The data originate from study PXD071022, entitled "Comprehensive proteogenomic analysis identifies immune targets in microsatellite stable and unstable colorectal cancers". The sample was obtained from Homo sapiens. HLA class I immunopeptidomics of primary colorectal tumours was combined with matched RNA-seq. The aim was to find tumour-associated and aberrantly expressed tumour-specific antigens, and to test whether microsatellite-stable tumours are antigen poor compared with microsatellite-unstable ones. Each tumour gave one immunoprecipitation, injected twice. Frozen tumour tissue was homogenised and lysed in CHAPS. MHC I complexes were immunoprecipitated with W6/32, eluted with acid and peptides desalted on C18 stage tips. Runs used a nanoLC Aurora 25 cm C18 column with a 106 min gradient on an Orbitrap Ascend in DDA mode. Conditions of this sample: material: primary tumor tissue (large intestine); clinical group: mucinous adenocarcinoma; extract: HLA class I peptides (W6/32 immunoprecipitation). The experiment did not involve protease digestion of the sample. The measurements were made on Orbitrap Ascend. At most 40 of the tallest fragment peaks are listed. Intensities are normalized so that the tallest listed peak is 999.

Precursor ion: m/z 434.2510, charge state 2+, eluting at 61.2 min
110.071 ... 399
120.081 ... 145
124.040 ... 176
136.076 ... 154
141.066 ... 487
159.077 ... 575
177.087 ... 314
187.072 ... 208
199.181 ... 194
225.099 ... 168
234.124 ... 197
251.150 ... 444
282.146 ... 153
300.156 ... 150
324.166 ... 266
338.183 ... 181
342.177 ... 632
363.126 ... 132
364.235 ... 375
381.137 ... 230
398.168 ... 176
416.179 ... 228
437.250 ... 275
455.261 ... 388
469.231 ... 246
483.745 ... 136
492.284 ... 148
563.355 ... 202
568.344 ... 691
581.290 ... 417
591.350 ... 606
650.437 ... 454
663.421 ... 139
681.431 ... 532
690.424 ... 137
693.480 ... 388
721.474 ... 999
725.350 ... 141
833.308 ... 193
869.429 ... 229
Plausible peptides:
1. GEIILHSV: 99%
Modified residues: none; Elemental formula: C39H66N10O12; Monoisotopic mass: 866.4862 Da; Intensity explained: 40%; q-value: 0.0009; Species: Homo sapiens; Neutral mass: 866.487 Da; Order taken from the database: G1-E2, H6-V8
Labelled peaks:
568.34 → y5
342.18 → y3
159.08 → a2
681.43 → y6
110.07 → imm(H)
455.26 → y4
364.24 → ILH internal
437.25 → y4-H2O
324.17 → y3-H2O
187.07 → b2
338.18 → LHS internal
282.15 → b3-H2O
300.16 → b3
663.42 → y6-H2O